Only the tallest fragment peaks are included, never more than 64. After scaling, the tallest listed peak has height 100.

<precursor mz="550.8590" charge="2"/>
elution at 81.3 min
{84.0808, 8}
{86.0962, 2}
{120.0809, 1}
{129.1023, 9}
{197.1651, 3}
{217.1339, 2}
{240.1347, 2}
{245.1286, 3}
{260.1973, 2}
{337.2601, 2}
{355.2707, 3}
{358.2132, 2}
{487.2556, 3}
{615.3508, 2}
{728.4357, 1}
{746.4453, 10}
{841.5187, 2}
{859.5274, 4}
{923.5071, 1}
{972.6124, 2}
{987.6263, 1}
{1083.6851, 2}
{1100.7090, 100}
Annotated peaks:
y2 +KL 260.1973
y6 746.4453
y7 +I 859.5274
y8 +L 972.6124
b3 +KLI 355.2707
b7 841.5187
y6-18 728.4357
b3-18 337.2601
precursor 1100.7090
K-17 immonium 84.0808
L/I immonium 86.0962
F immonium 120.0809
Candidate: KLIPFLEKL [95%]
Calculated mass: 1099.7005 Da
Precursor mass error: +2.7 ppm
Cleavages seen: 4 of 8

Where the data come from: Sample from Homo sapiens. Sample conditions: run type: fraction series; strain: SK-N-MC expressing HLA-A*02:01; material: cells; health: Ewing sarcoma; treatment: untreated; extract: HLA class I peptides (bb7.2 immunoprecipitation); fraction: 10. The experiment did not involve protease digestion of the sample. Acquisition was done on Orbitrap Fusion.